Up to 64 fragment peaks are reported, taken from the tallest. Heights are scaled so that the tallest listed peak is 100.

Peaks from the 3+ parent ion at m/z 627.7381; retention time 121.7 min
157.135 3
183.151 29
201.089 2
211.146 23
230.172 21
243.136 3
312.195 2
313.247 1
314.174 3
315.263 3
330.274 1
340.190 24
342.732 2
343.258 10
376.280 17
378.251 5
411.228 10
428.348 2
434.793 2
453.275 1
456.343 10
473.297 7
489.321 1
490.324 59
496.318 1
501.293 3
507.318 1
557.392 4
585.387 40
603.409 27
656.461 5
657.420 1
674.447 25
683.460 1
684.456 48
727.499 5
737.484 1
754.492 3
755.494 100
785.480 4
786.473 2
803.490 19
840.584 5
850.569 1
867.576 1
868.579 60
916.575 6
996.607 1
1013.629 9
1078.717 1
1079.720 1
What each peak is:
y1+ 376.280
y2+ 490.324
y3+ 603.409
y4+ 674.447
y5+ 803.490
y6+ 916.575
y7+ 1013.629
y7++ 507.318
b1+ 343.258
b2+ 456.343
b3+ 585.387
b4+ 684.456
b5+ 755.494
b6+ 868.579
b8+ 1078.717
y2-NH3+ 473.297
y4-NH3+ 657.420
y5-H2O+ 785.480
y7-NH3+ 996.607
b5-H2O+ 737.484
b6-H2O+ 850.569
a1+ 315.263
a2+ 428.348
a3+ 557.392
a4+ 656.461
a5+ 727.499
a6+ 840.584
internal-LP-CO 183.151
internal-EA 201.089
internal-LP 211.146
internal-IE 243.136
internal-LEA 314.174
internal-PLE 340.190
internal-PLEA 411.228
internal-LPLE 453.275
whole tag 230.172
b8+ iso1 1079.720
Top hit: [+229.1629]-LIEVALPLEAINK[+229.1629], high, 99%
Calculated monoisotopic mass: 1880.1752 Da
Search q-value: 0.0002
Source protein: DUF1156 domain-containing protein (Dhaf_0638, B8FV57)
Protein positions: 7-19
Protein's organism: Desulfitobacterium hafniense
Neutral mass: 1880.192 Da
Residues whose order the peaks leave open: none

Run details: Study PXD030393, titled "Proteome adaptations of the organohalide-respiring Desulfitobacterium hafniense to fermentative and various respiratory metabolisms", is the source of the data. Species of origin: Desulfitobacterium hafniense DCB-2. Sample details: strain: DCB-2; material: cells; extract: OFF-Gel peptide fraction; fraction: 02. The proteins were cleaved with trypsin. Spectra were acquired by HCD fragmentation; the instrument was Orbitrap Fusion Lumos.